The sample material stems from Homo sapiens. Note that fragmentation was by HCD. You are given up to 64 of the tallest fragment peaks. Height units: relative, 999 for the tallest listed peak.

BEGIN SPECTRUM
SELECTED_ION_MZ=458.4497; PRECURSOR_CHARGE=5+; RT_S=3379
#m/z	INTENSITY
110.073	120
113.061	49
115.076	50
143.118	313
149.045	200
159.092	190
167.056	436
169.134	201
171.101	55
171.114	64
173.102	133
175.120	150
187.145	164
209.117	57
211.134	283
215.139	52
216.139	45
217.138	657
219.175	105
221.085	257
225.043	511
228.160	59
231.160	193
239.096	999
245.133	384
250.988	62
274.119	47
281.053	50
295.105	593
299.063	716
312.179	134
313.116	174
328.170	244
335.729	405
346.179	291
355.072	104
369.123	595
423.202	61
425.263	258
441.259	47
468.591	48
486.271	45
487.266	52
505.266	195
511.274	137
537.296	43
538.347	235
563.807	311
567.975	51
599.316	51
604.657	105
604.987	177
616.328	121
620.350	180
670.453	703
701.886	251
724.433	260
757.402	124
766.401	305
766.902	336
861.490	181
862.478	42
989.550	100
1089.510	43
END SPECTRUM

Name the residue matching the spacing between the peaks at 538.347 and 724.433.
A residue mass of 186.079, that of tryptophan (W), matches the observed gap of 186.086.

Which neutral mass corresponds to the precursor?
A neutral mass of 2287.212 Da follows from (m/z − 1.00728) × 5.

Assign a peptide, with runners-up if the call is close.
LMTLQGLEYLHQHWILHR
Confidence in the match: 99%

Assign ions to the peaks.
  110.073 imm. H
  159.092 imm. W
  175.120 y1
  217.138 a2
  245.133 b2
  312.179 y2
  328.170 b3-H2O
  346.179 b3
  425.263 y3
  441.259 b4-H2O
  511.274 y11(3+)
  538.347 y4
  563.807 y8(2+)
  567.975 y13(3+)
  620.350 y9(2+)
  701.886 y10(2+)
  724.433 y5
  757.402 y11-H2O(2+)
  766.401 y11(2+)
  766.902 y11(2+) isotope
  861.490 y6
  989.550 y7

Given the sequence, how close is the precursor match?
Compared with the calculated m/z (458.4482), the error amounts to +3.2 ppm.

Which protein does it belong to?
Cyclin-dependent kinase 7 (CDK7, P50613), residues 119 to 136.